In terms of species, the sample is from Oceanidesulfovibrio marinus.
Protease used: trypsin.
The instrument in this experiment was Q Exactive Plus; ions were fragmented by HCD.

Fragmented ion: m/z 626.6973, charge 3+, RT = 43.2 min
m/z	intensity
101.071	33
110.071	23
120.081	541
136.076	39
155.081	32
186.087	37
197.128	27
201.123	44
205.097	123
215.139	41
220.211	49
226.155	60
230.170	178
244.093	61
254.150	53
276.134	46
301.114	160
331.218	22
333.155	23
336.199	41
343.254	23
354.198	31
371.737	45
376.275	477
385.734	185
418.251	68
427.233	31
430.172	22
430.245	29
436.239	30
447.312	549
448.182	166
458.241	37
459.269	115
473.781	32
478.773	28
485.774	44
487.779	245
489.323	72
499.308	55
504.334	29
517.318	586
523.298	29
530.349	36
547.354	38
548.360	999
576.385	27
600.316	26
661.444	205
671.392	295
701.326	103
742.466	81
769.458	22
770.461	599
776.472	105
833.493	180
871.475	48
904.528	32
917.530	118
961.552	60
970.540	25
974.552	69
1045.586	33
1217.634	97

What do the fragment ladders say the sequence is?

The precursor at m/z 626.6973, charge 3+, has a neutral mass of 1877.070 Da.

The y-ion series, read from the C-terminus, with a start of 19.018 (water plus a proton):
y1 376.275: +357.257 = K(+229.16)
y2 447.312: +71.037 = A
y3 548.360: +101.048 = T
y4 661.444: +113.084 = L/I
y5 776.472: +115.028 = D
y6 833.493: +57.021 = G
y7 904.528: +71.035 = A
y8 961.552: +57.024 = G
Difference between MH+ and the last y ion: 916.53 = an open gap

The b series goes from the N-terminus, and its starting value is a proton (1.007):
b1 331.218: +330.211 = T with the terminal +229.16
b2 418.251: +87.033 = S
b3 517.318: +99.067 = V
b5 671.392: +154.074 = possibly G + P
b6 770.461: +99.069 = V
b7 917.530: +147.069 = F
b8 974.552: +57.022 = G
b9 1045.586: +71.034 = A
b11 1217.634: +172.048 = possibly D + G

Together the steps give (tmt)-TSV[154.074 Da]VFGAGDLTAK(tmt), with each open stretch written as its mass. Each L may be isoleucine.

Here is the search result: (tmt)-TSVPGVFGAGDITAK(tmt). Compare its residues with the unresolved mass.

The gap of 154.074 is PG, calculated 154.074.
The whole peptide comes to 1877.066 Da, against 1877.070 measured.

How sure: almost certain, 99%
Peak assignments: Imm-F 120.081 | int(PG) 155.081 | int(GAG) 186.087 | int(VP) 197.128 | int(FG) 205.097 | int(IT) 215.139 | whole tag 230.170 | int(AGD) 244.093 | int(VPG) 254.150 | int(FGA) 276.134 | int(GAGD) 301.114 | b1 331.218 | int(FGAG) 333.155 | y1 376.275 | b2 418.251 | y2 447.312 | int(PGVFG) 458.241 | a3 489.323 | b3-H2O 499.308 | b3 517.318 | y3-H2O 530.349 | y3 548.360 | y4 661.444 | b5 671.392 | a6 742.466 | b6 770.461 | y5 776.472 | y6 833.493 | y7 904.528 | b7 917.530 | y8 961.552 | b8 974.552 | b9 1045.586 | b11 1217.634